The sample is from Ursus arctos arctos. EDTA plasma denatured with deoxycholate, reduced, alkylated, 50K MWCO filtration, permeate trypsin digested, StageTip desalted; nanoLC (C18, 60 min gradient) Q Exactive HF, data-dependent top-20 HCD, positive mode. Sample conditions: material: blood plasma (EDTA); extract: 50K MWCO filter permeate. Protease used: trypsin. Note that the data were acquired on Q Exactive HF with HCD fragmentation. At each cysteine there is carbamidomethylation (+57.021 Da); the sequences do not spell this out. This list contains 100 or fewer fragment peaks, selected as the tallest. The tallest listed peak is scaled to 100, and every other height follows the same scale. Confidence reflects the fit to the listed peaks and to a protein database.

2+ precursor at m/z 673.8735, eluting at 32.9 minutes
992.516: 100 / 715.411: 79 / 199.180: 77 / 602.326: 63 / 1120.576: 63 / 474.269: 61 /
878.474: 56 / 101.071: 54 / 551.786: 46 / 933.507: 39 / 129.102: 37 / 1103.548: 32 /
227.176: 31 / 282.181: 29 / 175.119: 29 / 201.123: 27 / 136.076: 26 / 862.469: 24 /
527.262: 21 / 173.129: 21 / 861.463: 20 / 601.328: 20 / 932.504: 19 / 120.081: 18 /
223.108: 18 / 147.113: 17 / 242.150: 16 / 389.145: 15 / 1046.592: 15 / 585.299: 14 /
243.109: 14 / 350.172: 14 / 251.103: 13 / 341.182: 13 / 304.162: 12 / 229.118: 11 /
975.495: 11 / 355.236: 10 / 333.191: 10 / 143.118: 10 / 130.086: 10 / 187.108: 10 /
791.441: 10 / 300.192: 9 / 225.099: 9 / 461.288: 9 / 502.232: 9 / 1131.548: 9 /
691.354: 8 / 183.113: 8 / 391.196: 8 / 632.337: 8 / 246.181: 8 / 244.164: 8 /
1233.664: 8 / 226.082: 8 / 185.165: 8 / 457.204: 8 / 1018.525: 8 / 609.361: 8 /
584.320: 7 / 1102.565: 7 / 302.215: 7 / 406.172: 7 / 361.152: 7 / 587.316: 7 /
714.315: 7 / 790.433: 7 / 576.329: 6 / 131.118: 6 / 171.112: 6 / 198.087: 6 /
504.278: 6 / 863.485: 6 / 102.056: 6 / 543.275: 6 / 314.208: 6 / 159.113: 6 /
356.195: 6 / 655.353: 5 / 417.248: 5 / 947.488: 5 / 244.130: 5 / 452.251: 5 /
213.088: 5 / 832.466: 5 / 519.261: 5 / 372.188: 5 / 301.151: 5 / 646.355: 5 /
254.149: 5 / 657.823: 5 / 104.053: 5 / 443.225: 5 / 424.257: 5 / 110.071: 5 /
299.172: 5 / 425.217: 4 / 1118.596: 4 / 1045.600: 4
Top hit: LLQNYLQGLER
Assignment confidence: almost certain
Formula: C60H99N17O18
Bonds covered: 10 of 10
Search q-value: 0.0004
Neutral mass: 1345.732 Da
Fragment matches: y1 (175.119), y2 (304.162), y3 (417.248), y4 (474.269), y5 (602.326), y6 (715.411), y7 (878.474), y8 (992.516), y9 (1120.576), y10 (1233.664), b2 (227.176), b3 (355.236), b5 (632.337), y5-H2O (584.320), y5-NH3 (585.299), y8-NH3 (975.495), y9-H2O (1102.565), y9-NH3 (1103.548), y9-H2O++ (551.786), b4-NH3 (452.251), a2 (199.180), internal-GL-CO (143.118), internal-GL (171.112), internal-LQ (242.150), internal-QN (243.109), internal-LQG (299.172), internal-LQN (356.195), internal-NYL (391.196), internal-QNY (406.172), immonium Q (101.071), immonium E (102.056), immonium Y (136.076)